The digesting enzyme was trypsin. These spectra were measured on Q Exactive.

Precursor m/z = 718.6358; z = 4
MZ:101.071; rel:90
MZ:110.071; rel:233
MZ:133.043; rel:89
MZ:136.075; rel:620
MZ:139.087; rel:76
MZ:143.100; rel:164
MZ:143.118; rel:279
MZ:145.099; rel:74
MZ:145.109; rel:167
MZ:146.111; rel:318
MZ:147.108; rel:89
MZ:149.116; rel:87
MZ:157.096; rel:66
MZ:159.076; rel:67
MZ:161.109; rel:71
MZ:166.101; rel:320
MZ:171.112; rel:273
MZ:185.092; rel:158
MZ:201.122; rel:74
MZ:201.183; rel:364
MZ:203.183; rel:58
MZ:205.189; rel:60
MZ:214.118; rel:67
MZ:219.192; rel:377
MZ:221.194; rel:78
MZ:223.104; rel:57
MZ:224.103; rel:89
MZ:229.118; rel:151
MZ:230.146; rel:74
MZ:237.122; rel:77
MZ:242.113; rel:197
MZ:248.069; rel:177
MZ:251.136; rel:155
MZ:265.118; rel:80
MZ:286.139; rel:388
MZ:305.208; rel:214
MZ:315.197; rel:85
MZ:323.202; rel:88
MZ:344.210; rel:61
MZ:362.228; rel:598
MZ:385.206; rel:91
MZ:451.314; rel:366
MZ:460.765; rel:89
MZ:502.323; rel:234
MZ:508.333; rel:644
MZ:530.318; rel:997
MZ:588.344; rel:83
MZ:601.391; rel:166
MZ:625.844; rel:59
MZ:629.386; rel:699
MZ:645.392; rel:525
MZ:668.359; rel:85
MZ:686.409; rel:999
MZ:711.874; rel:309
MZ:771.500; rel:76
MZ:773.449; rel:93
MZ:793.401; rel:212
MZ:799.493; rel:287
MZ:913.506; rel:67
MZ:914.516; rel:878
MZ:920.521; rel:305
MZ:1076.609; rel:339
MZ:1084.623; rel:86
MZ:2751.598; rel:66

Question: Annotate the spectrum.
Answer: 101.071 = immonium Q, 110.071 = immonium H, 133.043 = immonium C(cam), 136.075 = immonium Y, 143.118 = internal-AV-CO, 157.096 = internal-VG, 159.076 = internal-GT, 171.112 = internal-AV, 201.122 = internal-ID-CO, 229.118 = internal-ID, 237.122 = internal-TY-CO, 248.069 = internal-SC(cam), 265.118 = internal-TY, 286.139 = internal-GID, 305.208 = intact tag, 323.202 = y3++, 362.228 = b1, 385.206 = internal-VGID, 451.314 = y1, 460.765 = y5++, 502.323 = a3, 508.333 = y2, 530.318 = b3, 588.344 = y8++, 601.391 = a4, 629.386 = b4, 645.392 = y3, 668.359 = y9++, 686.409 = b5, 711.874 = y10++, 771.500 = a6, 773.449 = y4, 793.401 = y11++, 799.493 = b6, 914.516 = b7, 920.521 = y5, 1076.609 = y7, 1084.623 = b9

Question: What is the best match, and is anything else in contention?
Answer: (itraq8)-GPAVGIDLGTTYSC(cam)VGVFQHGK(itraq8) (99%)

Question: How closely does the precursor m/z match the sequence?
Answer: Calculated m/z 718.6375 implies an error of -2.4 ppm.

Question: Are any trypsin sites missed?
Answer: Missed sites: 0.

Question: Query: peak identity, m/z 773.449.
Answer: m/z 773.449 is assigned as y4, that is, the last 4 residues (QHGK), charge 1+.

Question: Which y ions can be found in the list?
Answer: y1, y2, y3, y4, y5, y7, y8, y9, y10 and y11.